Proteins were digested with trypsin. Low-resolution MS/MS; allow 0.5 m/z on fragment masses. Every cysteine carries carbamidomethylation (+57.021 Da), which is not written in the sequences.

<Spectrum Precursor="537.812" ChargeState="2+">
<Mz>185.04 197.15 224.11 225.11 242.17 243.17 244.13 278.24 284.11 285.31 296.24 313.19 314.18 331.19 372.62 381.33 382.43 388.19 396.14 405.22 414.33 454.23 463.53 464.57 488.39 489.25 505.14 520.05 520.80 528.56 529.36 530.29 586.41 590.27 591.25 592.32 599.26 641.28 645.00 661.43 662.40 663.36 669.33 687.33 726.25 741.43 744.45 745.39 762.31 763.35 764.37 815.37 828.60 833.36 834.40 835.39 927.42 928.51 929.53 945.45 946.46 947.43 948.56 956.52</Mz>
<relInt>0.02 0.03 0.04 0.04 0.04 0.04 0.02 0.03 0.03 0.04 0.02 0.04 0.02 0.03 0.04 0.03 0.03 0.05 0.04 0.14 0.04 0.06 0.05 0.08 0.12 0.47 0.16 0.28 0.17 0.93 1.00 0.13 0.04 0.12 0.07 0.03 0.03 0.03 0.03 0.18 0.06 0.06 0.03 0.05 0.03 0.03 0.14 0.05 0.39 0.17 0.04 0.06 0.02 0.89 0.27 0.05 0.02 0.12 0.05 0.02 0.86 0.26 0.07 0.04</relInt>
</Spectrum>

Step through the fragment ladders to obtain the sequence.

The precursor is at m/z 537.812, its charge is 2+, and its neutral mass is 1073.609 Da.

The y ladder begins at 19.018 (water plus a proton) and is read from the C-terminus:
y? 331.19: +312.17 = perhaps R + R
y? 388.19: +57.00 = G
y? 489.25: +101.06 = T
y? 590.27: +101.02 = T
y? 661.43: +71.16 = A
y? 762.31: +100.88 = T
y? 833.36: +71.05 = A
y? 946.46: +113.10 = L/I
From the last y ion to the intact peptide (MH+): 128.16 = K/Q

b-ion ladder, read starting at the N-terminus, from a single proton (1.007):
b2 242.17: +241.16 = a gap (could be K/Q + L/I, in either order)
b4 414.33: +172.16 = a gap (could be A + T, or D + G, in either order)
b6 586.41: +172.08 = a gap (could be A + T, or D + G, in either order)
b7 687.33: +100.92 = T
b8 744.45: +57.12 = G
b10 928.51: +184.06 = a gap (could be A + L/I, or P + S, in either order)
Difference between MH+ less water and the last b ion: 128.10 = K/Q

Reading, N- to C-terminus: (K/Q)LATATTG[184.06](K/Q) (unresolved stretches are given as masses). Any L could be I.

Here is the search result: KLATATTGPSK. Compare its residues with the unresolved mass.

184.06 = PS (calculated 184.085)
Total: 1073.608 Da calculated, 1073.609 Da from the precursor.

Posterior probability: 0.99
Ions assigned:
mz,ion
528.56,parent-H2O^2
833.36,y9
946.46,y10
489.25,y5
762.31,y8
834.40,y9+i
947.43,y10+i
661.43,y7
763.35,y8+i
744.45,b8
928.51,b10
590.27,y6
662.40,y7+i
815.37,y9-H2O
388.19,y4
687.33,b7
242.17,b2
225.11,b2-NH3
224.11,b2-H2O
586.41,b6
396.14,b4-H2O
414.33,b4
331.19,y3
669.33,b7-H2O
296.24,b3-NH3